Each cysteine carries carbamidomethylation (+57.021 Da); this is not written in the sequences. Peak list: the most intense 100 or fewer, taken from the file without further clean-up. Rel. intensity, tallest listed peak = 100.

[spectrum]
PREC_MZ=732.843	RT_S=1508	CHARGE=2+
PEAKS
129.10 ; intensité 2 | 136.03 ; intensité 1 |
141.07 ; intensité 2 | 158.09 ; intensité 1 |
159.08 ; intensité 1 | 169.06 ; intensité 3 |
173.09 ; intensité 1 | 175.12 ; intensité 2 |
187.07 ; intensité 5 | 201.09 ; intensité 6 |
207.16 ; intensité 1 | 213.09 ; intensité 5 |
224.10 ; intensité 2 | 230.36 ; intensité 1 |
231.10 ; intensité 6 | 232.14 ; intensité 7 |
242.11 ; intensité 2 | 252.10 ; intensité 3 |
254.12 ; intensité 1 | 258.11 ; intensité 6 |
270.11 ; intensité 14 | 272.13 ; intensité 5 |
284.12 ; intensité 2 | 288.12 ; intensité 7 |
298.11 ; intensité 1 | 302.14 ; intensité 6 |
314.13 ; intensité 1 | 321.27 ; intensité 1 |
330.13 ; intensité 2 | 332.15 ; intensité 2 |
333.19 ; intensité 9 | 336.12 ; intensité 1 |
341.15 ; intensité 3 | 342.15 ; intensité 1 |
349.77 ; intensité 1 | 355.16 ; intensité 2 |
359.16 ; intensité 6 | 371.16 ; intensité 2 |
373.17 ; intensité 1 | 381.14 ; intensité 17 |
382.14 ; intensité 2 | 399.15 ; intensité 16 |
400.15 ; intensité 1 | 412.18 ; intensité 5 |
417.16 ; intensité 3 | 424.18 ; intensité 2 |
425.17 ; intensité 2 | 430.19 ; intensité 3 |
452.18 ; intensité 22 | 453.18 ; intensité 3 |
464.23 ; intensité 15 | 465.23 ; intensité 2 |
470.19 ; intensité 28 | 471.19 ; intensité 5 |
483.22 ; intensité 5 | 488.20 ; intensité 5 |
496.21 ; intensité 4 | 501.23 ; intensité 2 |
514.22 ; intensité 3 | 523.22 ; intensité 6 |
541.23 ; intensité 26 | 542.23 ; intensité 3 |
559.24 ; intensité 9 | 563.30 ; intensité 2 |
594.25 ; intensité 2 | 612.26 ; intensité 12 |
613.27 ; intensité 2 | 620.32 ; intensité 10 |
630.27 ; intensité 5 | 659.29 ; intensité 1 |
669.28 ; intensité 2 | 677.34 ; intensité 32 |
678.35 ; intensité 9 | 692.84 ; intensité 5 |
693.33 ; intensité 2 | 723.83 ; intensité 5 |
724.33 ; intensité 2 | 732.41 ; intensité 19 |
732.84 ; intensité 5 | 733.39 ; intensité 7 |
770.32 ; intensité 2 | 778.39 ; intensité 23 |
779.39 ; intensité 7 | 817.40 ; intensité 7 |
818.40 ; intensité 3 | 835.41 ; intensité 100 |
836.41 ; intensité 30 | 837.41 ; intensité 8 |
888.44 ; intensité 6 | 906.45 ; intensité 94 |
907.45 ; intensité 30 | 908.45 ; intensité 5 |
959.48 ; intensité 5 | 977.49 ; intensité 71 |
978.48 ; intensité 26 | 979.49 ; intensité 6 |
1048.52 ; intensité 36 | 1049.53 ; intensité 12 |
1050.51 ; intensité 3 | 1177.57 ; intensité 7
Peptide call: EGTEAAAGTGGVMTGR, very high, 99%
Mods: none
Intensity explained: 82%
Bond coverage: 14 of 15
Protein match: Plasminogen activator inhibitor 2 (SERPINB2, P05120)
Order not shown by the fragments: E1-G2
Annotated peaks: 158.09: y1-NH3, 159.08: a2, 169.06: b2-H2O, 173.09: internal-EA-CO, 175.12: y1, 187.07: b2, 201.09: internal-EA, 213.09: internal-TE-H2O, 231.10: internal-TE, 232.14: y2, 254.12: internal-EAA-H2O, 270.11: b3-H2O, 272.13: internal-EAA, 284.12: internal-TEA-H2O, 288.12: b3, 302.14: internal-TEA, 333.19: y3, 359.16: internal-GTEA, 373.17: internal-TEAA, 399.15: b4-H2O, 400.15: b4-H2O M+1, 417.16: b4, 464.23: y4, 470.19: b5-H2O, 471.19: b5-H2O M+1, 488.20: b5, 541.23: b6-H2O, 542.23: b6-H2O M+1, 559.24: b6, 563.30: y5, 612.26: b7-H2O, 613.27: b7-H2O M+1, 620.32: y6, 630.27: b7, 669.28: b8-H2O, 677.34: y7, 678.35: y7 M+1, 723.83: prec-H2O 2+, 724.33: prec-H2O 2+ M+1, 732.84: prec 2+, 778.39: y8, 779.39: y8 M+1, 817.40: y9-H2O, 818.40: y9-H2O M+1, 835.41: y9, 836.41: y9 M+1, 837.41: y9 M+2, 888.44: y10-H2O, 906.45: y10, 907.45: y10 M+1, 908.45: y10 M+2, 959.48: y11-H2O, 977.49: y11, 978.48: y11 M+1, 979.49: y11 M+2, 1048.52: y12, 1177.57: y13

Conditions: The sample was prepared from Homo sapiens. Fragmented using HCD.